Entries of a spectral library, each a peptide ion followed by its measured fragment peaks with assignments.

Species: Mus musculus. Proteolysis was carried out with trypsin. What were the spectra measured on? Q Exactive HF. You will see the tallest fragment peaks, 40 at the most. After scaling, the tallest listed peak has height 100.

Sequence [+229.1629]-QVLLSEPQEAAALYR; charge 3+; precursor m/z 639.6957
102.056 27 imm E
110.072 32
115.087 35
120.081 23
136.076 25 imm Y
175.119 43 y1
183.056 12
198.124 11 internal PQ-CO
226.119 40 internal PQ
229.082 22
230.170 66 tag ion
272.124 22 internal EAA
300.119 48
321.156 18 y2-NH3
330.234 13 a1
338.183 12 y2
355.161 18 internal EPQ
358.229 73 b1
376.276 51
429.303 16 a2
457.298 100 b2
486.289 12
508.261 15
522.304 18 y4
542.389 10 a3
556.309 12
558.325 24
570.382 98 b3
593.341 25 y5
664.380 39 y6
683.467 40 b4
746.441 10
752.488 26 b5-H2O
770.498 23 b5
793.422 43 y7
881.531 10 b6-H2O
899.542 16 b6
904.454 19 y8-NH3
921.481 18 y8
1018.534 29 y9
Reliability: near certain

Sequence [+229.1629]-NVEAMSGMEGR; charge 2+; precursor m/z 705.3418
104.053 13 imm M
110.072 6
112.087 8 imm R-NH3
115.087 6
116.071 7
158.093 18 y1-NH3
171.077 6
173.150 8
175.119 26 y1
176.160 6
186.153 6
188.160 9
215.114 7 y2-NH3
230.170 100 tag ion
232.141 36 y2
273.213 6
315.260 17
316.219 8 a1
343.254 26
344.213 33 b1
376.276 17
415.287 11 a2
443.282 12 b2
456.339 10
529.295 10
572.325 27 b3
628.347 8
632.312 6
643.362 26 b4
687.428 6
774.403 10 b5
838.356 17 y8
861.435 6 b6
900.445 6 b7-H2O
918.457 16 b7
967.399 9 y9
1066.467 7 y10
1251.545 8
1252.547 17
1255.555 13
Reliability: near certain

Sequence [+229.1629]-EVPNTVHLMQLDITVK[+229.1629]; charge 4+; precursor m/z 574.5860
101.072 13 imm Q
102.056 5 imm E
110.072 78 imm H
120.081 22
173.129 17 internal TV-CO
197.129 5 internal VP
201.124 8 internal TV
223.156 6 internal HL-CO
230.170 33 tag ion
251.150 11 internal HL
343.254 7
359.213 17 b1
376.276 100 y1
376.711 4
385.716 6
430.286 6 a2
444.302 9
458.282 36 b2
475.345 49 y2
489.782 6
503.780 70 b7++
560.322 28 b8++
576.393 45 y3
612.393 5
625.843 11 b9++
634.357 6
669.378 10 b4
689.473 5 y4
689.872 9 b10++
740.453 6
741.456 10
742.433 6 a5
752.418 9 b5-H2O
770.426 26 b5
803.927 8 b12++
816.413 6
841.500 9 a6
851.484 8 b6-H2O
869.494 60 b6
1006.553 6 b7
Reliability: near certain

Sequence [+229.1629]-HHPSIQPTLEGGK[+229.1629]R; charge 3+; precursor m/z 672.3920
110.072 61 imm H
157.097 13 internal PS-CO
167.082 8 internal PS-H2O
173.129 7
173.150 13
175.119 14 y1
176.160 12
185.092 27 internal PS
188.160 7
230.170 100 tag ion
235.119 36 internal HP
275.125 9
280.166 11 internal PSI-H2O
298.176 11 internal PSI
315.202 7 y4-NH3++
323.714 18 y4++
335.685 24 b4-H2O++
339.235 31 a1
344.690 17 b4++
367.229 81 b1
426.234 7 internal PSIQ
476.294 29 a2
504.289 63 b2
543.829 16 y8++
598.850 7 y9-H2O++
629.393 12 y4-NH3
646.421 23 y4
756.442 28 y12++
758.437 10 y5-NH3
888.544 9 y6
929.519 11 b6
930.534 10
1026.610 8
1069.624 15 y8-NH3
1086.649 63 y8
1214.711 9 y9
1353.743 8
1354.750 11
1355.753 12
1511.877 30 y12
Reliability: near certain

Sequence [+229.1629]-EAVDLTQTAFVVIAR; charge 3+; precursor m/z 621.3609
101.072 11 imm Q
102.055 5 imm E
110.072 5
120.081 36 imm F
136.076 9
158.093 6 y1-NH3
175.119 23 y1
195.077 4
201.124 6
212.103 9 internal TQ-H2O
213.087 5
219.113 5 internal AF
219.149 6 internal FV-CO
229.130 7 y2-NH3
230.114 5 internal TQ
230.171 43 tag ion
246.156 5 y2
247.144 8 internal FV
258.145 5
318.182 6 internal AFV
359.213 11 b1
359.241 6 y3
376.276 31
377.239 13
430.250 22 b2
447.314 6
458.310 13 y4
473.329 6
489.361 7
508.280 12
515.304 5
529.319 18 b3
557.378 12 y5
644.346 100 b4
704.447 22 y6
757.431 24 b5
775.486 14 y7
840.468 10 b6-H2O
858.478 10 b6
876.530 12 y8
Reliability: near certain